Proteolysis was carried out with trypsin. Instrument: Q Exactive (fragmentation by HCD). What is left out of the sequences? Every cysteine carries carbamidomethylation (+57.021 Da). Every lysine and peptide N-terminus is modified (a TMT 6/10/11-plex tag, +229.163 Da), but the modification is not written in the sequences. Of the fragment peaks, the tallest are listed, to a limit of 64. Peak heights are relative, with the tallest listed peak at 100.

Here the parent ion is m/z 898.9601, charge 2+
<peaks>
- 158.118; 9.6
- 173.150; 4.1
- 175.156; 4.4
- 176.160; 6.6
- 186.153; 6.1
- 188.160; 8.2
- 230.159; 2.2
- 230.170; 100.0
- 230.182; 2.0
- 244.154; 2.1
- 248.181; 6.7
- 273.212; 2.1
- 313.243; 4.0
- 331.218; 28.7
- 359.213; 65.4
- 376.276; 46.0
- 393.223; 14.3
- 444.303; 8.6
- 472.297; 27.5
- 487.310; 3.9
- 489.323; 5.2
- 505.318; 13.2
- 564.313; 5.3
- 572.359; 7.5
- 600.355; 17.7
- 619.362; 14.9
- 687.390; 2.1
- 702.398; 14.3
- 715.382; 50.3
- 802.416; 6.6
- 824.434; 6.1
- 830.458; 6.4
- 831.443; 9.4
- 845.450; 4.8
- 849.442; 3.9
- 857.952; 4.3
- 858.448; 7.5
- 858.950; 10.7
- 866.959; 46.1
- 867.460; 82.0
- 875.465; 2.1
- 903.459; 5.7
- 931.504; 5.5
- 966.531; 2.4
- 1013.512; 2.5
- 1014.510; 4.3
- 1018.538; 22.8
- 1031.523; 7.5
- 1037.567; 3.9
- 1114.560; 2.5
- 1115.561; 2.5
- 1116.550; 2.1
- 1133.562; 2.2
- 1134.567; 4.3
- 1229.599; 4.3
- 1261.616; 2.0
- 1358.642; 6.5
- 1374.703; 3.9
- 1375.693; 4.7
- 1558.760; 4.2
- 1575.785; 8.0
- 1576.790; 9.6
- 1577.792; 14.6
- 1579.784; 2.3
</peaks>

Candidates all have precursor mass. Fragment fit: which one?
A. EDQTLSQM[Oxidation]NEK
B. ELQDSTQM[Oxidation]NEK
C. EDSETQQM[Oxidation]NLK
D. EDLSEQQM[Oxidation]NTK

Choose B, ELQDSTQM[Oxidation]NEK. Matched b and y ions: 6 for A, 10 for B, 2 for C and 2 for D.

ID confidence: 0.99
Marked peaks: 376.276 y1, 505.318 y2, 619.362 y3, 359.213 b1, 472.297 b2, 600.355 b3, 715.382 b4, 802.416 b5, 903.459 b6, 1031.523 b7, 487.310 y2-H2O, 702.398 y4-CH4SO, 830.458 y5-CH4SO, 931.504 y6-CH4SO, 1018.538 y7-CH4SO, 1133.562 y8-CH4SO, 1261.616 y9-CH4SO, 1374.703 y10-CH4SO, 1013.512 b7-H2O, 1114.560 b8-CH4SO, 331.218 a1, 444.303 a2, 572.359 a3, 687.390 a4, 875.465 a6, 866.959 prec-CH4SO^2, 230.170 intact tag, 867.460 prec-CH4SO^2+i, 1115.561 b8-CH4SO+i